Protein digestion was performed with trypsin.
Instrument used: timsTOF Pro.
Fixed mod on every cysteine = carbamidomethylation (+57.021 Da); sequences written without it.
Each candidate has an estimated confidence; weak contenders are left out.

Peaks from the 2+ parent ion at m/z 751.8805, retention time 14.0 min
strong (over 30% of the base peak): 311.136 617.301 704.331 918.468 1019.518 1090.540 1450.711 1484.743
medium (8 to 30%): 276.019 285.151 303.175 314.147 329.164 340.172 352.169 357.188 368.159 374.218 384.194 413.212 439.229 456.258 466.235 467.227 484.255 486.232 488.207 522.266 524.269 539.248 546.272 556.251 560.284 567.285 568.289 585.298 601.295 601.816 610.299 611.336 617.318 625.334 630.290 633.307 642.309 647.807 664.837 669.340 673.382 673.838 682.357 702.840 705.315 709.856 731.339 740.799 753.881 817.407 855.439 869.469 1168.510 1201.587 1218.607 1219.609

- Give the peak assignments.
  704.331 y7; 617.301 y6; 1019.518 y10; 1090.540 y11; 918.468 y9; 817.407 y8; 664.837 y13-H2O++; 484.255 b5; 374.218 y3; 585.298 b6; 314.147 GQQ internal; 413.212 b4; 673.838 y13++; 303.175 y2; 285.151 b3; 601.295 y12-NH3++; 486.232 y4-NH3; 1218.607 y12; 466.235 b5-H2O; 560.284 y5; 357.188 y3-NH3; 456.258 a5; 467.227 b5-NH3; 567.285 b6-H2O; 1201.587 y12-NH3

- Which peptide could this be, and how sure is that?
  VGQQATTLSGGEAQR
Confidence: 99%

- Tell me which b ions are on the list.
  b3, b4, b5 and b6.

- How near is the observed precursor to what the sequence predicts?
  Theoretical m/z 751.8815; mass error -1.4 ppm.

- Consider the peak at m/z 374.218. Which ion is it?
  Assignment for m/z 374.218: y3, i.e. the last 3 residues (AQR), charge 1+.